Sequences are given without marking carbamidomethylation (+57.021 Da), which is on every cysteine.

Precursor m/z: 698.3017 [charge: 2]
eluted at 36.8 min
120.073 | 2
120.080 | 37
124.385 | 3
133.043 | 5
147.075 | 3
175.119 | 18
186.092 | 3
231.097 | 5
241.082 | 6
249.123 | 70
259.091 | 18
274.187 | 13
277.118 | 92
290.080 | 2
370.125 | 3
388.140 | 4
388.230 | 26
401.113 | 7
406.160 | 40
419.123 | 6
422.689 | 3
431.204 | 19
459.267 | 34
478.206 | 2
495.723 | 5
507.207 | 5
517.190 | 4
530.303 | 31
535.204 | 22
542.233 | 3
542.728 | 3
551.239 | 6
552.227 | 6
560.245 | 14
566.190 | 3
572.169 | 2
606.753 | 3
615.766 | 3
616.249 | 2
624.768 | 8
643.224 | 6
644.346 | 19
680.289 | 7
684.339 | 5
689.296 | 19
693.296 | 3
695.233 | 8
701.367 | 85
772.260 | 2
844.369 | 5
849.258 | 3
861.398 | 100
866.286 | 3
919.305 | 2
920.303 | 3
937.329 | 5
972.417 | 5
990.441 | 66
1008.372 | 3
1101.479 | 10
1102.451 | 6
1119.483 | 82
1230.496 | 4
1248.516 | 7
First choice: FEEECGNAANVR (confidence 99%)
PTMs: only the fixed ones; Molecular formula: C56H86N18O22S; Error: +0.3 ppm; Share of listed intensity explained: 92%; Bonds covered: 11 of 11; Protein's organism: Schizosaccharomyces pombe
Peak identities:
120.073 | 2 ?
120.080 | 37 imm(F)
124.385 | 3 ?
133.043 | 5 imm(C(cam))
147.075 | 3 ?
175.119 | 18 y1
186.092 | 3 ?
231.097 | 5 EE-CO internal
241.082 | 6 EE-H2O internal
249.123 | 70 a2
259.091 | 18 EE internal
274.187 | 13 y2
277.118 | 92 b2
290.080 | 2 EC internal
370.125 | 3 ?
388.140 | 4 ?
388.230 | 26 y3
401.113 | 7 EEC-H2O internal
406.160 | 40 b3
419.123 | 6 EEC internal
422.689 | 3 y8-NH3²⁺
431.204 | 19 y8²⁺
459.267 | 34 y4
478.206 | 2 ?
495.723 | 5 y9²⁺
507.207 | 5 a4
517.190 | 4 b4-H2O
530.303 | 31 y5
535.204 | 22 b4
542.233 | 3 ?
542.728 | 3 ?
551.239 | 6 y10-H2O²⁺
552.227 | 6 ?
560.245 | 14 y10²⁺
566.190 | 3 ?
572.169 | 2 ?
606.753 | 3 ?
615.766 | 3 y11-H2O²⁺
616.249 | 2 y11-NH3²⁺
624.768 | 8 y11²⁺
643.224 | 6 ?
644.346 | 19 y6
680.289 | 7 ?
684.339 | 5 y7-NH3
689.296 | 19 parent-H2O²⁺
693.296 | 3 ?
695.233 | 8 b5
701.367 | 85 y7
772.260 | 2 ?
844.369 | 5 y8-NH3
849.258 | 3 ?
861.398 | 100 y8
866.286 | 3 ?
919.305 | 2 ?
920.303 | 3 b8-NH3
937.329 | 5 b8
972.417 | 5 ?
990.441 | 66 y9
1008.372 | 3 b9
1101.479 | 10 y10-H2O
1102.451 | 6 y10-NH3
1119.483 | 82 y10
1230.496 | 4 ?
1248.516 | 7 y11

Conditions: The biological material was derived from Schizosaccharomyces pombe. Conditions of this sample: strain: h- cwf28-TAP::KanMX4; genotype: Cwf28 C-terminally TAP-tagged; material: tandem affinity purification eluate from cells; treatment: bait: Cwf28-TAP; medium: YE + 5S, 32 °C; extract: tandem affinity purification, tryptic digest. Digested with trypsin. Data were collected with HCD fragmentation on LTQ Orbitrap Elite.